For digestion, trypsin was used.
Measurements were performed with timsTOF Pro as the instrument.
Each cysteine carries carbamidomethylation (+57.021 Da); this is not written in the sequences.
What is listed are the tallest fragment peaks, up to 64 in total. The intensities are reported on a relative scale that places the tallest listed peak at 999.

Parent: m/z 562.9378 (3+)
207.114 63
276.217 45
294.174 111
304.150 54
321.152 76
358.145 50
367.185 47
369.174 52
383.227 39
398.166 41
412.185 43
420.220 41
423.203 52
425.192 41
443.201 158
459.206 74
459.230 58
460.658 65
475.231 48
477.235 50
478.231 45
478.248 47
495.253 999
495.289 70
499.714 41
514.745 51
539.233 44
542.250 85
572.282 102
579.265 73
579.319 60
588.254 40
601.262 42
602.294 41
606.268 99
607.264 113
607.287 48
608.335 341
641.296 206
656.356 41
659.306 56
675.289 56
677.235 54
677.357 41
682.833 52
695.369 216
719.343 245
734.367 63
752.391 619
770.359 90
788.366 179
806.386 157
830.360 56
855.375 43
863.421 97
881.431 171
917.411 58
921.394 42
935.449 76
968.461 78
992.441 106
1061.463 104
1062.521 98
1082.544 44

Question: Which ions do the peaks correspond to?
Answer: 495.253 -> y5 | 608.335 -> y6 +L | 695.369 -> y7 +S | 752.391 -> y8 +G | 881.431 -> y9 +E | 968.461 -> y10 +S | 443.201 -> b4 | 606.268 -> b5 +Y | 719.343 -> b6 +L | 806.386 -> b7 +S | 992.441 -> b9 +EG | 420.220 -> y4-H2O | 478.231 -> y5-NH3 | 677.357 -> y7-H2O | 863.421 -> y9-H2O | 425.192 -> b4-H2O | 588.254 -> b5-H2O | 788.366 -> b7-H2O | 917.411 -> b8-H2O | 459.206 -> b8-H2O++ | 1061.463 -> b10-H2O

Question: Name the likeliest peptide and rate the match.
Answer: FGTHYLSEGSLGGSFK, very high, 99%

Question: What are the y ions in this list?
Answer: y5, y6, y7, y8, y9 and y10.